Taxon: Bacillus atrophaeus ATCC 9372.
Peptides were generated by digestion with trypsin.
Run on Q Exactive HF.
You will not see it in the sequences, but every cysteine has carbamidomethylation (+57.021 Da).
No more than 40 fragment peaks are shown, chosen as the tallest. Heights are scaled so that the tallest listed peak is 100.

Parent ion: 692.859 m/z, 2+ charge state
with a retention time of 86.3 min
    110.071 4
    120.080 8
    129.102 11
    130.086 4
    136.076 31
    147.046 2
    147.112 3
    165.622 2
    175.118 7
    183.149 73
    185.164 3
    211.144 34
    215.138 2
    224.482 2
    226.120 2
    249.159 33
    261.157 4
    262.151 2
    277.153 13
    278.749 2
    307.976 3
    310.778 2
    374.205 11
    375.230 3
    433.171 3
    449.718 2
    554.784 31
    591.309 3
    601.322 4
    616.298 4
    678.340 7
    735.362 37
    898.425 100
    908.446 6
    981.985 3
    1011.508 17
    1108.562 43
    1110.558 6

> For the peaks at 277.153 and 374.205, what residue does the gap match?
A residue mass of 97.053, that of proline (P), matches the observed gap of 97.052.

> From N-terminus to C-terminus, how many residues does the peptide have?
Residue count: 12.

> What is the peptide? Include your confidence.
YLPIYGSSELSR, 99%

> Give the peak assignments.
- 175.118: y1
- 262.151: y2
- 591.309: y5
- 678.340: y6
- 735.362: y7
- 898.425: y8
- 449.718: y8 2+
- 1011.508: y9
- 1108.562: y10
- 554.784: y10 2+
- 277.153: b2
- 374.205: b3
- 249.159: a2
- 183.149: internal LP-CO
- 211.144: internal LP
- 136.076: imm Y